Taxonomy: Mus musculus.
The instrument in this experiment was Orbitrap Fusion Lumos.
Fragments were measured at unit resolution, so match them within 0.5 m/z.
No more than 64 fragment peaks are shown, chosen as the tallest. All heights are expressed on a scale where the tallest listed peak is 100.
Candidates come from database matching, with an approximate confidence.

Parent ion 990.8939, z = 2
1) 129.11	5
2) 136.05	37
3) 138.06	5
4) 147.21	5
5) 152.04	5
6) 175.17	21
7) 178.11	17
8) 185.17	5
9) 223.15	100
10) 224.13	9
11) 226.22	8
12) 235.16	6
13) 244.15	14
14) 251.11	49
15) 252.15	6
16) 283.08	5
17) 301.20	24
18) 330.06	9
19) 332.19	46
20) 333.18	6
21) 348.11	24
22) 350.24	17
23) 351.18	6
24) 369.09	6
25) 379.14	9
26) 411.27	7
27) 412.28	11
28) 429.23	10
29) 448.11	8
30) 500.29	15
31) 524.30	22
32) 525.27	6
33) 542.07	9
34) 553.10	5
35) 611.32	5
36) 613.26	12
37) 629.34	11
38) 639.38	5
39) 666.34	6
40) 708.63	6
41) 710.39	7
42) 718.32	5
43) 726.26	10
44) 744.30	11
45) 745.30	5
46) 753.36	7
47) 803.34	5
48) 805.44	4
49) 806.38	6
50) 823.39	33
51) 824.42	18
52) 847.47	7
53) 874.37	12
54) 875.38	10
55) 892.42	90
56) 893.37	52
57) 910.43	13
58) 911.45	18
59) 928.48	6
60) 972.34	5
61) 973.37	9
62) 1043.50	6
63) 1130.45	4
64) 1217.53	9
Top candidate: HIVSNDSSDS(ph)DDEAQGPK [0.90] or HIVSNDSS(ph)DSDDEAQGPK [0.10]
The peaks do not settle the modification site.
Modified residues: phosphorylation on S10
Calculated monoisotopic mass: 1979.7746 Da
Intensity explained: 48%
Backbone bonds with an ion: 11 of 17
Species: Mus musculus
Stretches of unproven order: H1-I2, S4-D6, S8-D11
Assignments under the best match: y1-H2O at 129.11; y1 at 147.21; a2 at 223.15; y2-H2O at 226.22; y2 at 244.15; b2 at 251.11; y3-H2O at 283.08; y3 at 301.20; b3-H2O at 332.19; b3 at 350.24; b3 isotope at 351.18; y4-H2O at 411.27; y4-NH3 at 412.28; y4 at 429.23; y5 at 500.29; y6-H2O at 611.32; y6 at 629.34; b6 at 666.34; y7-H2O at 726.26; y7 at 744.30; y7 isotope at 745.30; b7 at 753.36; b8-NH3 at 823.39; b8-NH3 isotope at 824.42; y9-H3PO4 at 928.48; y10-H3PO4 at 1043.50; y11-H3PO4 at 1130.45; y12-H3PO4 at 1217.53